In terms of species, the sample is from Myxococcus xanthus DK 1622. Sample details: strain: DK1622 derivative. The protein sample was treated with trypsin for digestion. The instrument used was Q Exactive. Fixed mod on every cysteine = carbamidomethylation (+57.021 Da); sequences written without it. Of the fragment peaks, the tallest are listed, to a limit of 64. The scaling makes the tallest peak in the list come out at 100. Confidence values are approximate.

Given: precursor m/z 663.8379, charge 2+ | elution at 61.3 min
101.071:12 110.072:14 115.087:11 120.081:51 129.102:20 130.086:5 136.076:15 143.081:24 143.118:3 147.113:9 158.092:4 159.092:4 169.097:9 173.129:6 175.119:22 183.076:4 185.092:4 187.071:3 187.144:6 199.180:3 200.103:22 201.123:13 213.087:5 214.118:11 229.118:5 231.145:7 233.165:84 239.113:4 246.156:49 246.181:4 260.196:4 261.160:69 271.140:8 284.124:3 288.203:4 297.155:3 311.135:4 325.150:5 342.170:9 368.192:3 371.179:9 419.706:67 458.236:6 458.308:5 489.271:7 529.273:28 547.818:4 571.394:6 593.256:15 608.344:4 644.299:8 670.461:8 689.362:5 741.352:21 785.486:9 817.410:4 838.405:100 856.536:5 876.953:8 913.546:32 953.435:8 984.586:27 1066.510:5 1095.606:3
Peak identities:
838.405  y8
233.165  a2
261.160  b2
419.706  y8(2+)
120.081  imm F
246.156  y2
529.273  y5
175.119  y1
741.352  y7
593.256  int PPDAPD
201.123  int LD-CO
169.097  int AP
371.179  y7(2+)
644.299  y6
953.435  y9
489.271  b4
458.236  y4
1066.510  y10
229.118  int LD
213.087  int DP
185.092  int DP-CO
158.092  y1-NH3
187.071  int DA
284.124  int PDA
First choice: FLLDPPDAPDAR
Confidence in the match: 99%
Chemical formula: C60H91N15O19; Monoisotopic mass: 1325.6616 Da; Matched intensity: 63%; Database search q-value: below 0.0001
Another precursor seems to contribute: AAAQAGADVIAVIR (2+, m/z 663.38): b2 143.081, b3 214.118, y2 288.203, y4 458.308, y5 571.394, y6 670.461, y7 785.486, y9 913.546, y10 984.586